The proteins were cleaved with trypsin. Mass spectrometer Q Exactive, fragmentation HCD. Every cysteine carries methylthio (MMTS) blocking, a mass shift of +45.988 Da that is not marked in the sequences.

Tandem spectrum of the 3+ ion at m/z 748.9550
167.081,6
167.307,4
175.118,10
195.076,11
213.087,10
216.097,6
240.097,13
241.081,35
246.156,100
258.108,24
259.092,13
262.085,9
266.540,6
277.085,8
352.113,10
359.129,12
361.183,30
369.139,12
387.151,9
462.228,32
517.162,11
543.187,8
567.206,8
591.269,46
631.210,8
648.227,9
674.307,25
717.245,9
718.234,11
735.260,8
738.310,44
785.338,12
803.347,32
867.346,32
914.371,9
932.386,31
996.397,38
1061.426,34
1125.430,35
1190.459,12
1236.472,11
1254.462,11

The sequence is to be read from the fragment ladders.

The precursor sits at m/z 748.9550 with charge 3+, so the neutral mass is 2243.843 Da.

y series, read from the C-terminus, starting from water plus a proton (19.018):
y1 175.118: +156.100 = R
y2 246.156: +71.038 = A
y3 361.183: +115.027 = D
y4 462.228: +101.045 = T
y5 591.269: +129.041 = E
y6 738.310: +147.041 = M(+15.99)
y7 867.346: +129.036 = E
y8 996.397: +129.051 = E
y9 1125.430: +129.033 = E
y10 1254.462: +129.032 = E
Whole peptide (MH+) minus the last y ion: 990.39 = an unassigned stretch

b ions in order from the N-terminus, measured from a proton (1.007):
b2 258.108: +257.101 = a gap that may be A + W, or E + Q (this step gives no order)
b3 387.151: +129.043 = E
b5 648.227: +261.076 = a gap that may be M(+15.99) + N (this step gives no order)
b6 735.260: +87.033 = S

Given the precursor mass, the b ion at 735.260 and the y ion at 1254.462 break bonds that are 256.14 apart: a gap that may be K + Q, or Q + Q (this step gives no order)

From these steps alone: [gap 257.101]E[gap 261.076]S[gap 256.14]EEEEM[Oxidation]ETDAR.

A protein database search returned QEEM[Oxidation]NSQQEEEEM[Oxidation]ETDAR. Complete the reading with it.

The gap of 257.101 is QE, calculated 257.101.
The gap of 261.076 is M[Oxidation]N, calculated 261.078.
The gap of 256.14 is QQ, calculated 256.117.
Calculated mass 2243.843 Da; observed 2243.843 Da.

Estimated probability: 99%
Ion assignments: y1+ at 175.118 | y2+ at 246.156 | y3+ at 361.183 | y4+ at 462.228 | y5+ at 591.269 | y6+ at 738.310 | y7+ at 867.346 | y8+ at 996.397 | y9+ at 1125.430 | y10+ at 1254.462 | b2+ at 258.108 | b3+ at 387.151 | b5+ at 648.227 | b6+ at 735.260 | y6-CH4SO+ at 674.307 | y7-CH4SO+ at 803.347 | y10-H2O+ at 1236.472 | b2-H2O+ at 240.097 | b2-NH3+ at 241.081 | b3-H2O+ at 369.139 | b4-NH3+ at 517.162 | b5-NH3+ at 631.210 | b6-H2O+ at 717.245 | b6-NH3+ at 718.234 | int(SQ) at 216.097 | int(EE) at 259.092 | int(M[Oxidation]N) at 262.085 | int(EM[Oxidation]) at 277.085